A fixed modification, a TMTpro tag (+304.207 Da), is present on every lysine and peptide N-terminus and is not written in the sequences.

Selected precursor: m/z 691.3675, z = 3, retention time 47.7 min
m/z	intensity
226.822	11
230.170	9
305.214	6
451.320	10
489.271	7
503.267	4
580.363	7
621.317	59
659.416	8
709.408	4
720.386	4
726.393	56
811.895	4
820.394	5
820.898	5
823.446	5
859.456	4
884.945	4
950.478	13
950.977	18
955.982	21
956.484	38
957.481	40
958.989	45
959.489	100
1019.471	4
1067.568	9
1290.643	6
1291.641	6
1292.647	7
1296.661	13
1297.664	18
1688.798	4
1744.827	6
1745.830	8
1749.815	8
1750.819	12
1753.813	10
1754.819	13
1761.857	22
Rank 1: SNDVREPFNEEK
P(correct): 0.99
Modified residues: only the fixed ones | Elemental formula: C77[13C]14H144N20[15N]4O30 | Monoisotopic mass: 2071.0831 Da | Precursor mass error: -1.2 ppm | Explained intensity: 27% | Bond coverage: 7 of 11 | Observed mass: 2071.081 Da | Residues whose order the peaks leave open: S1-D3, R5-E6, P7-F8
Annotated peaks: 451.320 (y1), 580.363 (y2), 709.408 (y3), 823.446 (y4), 1067.568 (y6), 726.393 (y9 2+), 621.317 (b3), 720.386 (b4), 503.267 (b6 2+), 859.456 (b5-NH3), 305.214 (cleaved tag)

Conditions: The protein sample was treated with trypsin for digestion. The experiment used Orbitrap Fusion Lumos as its mass spectrometer.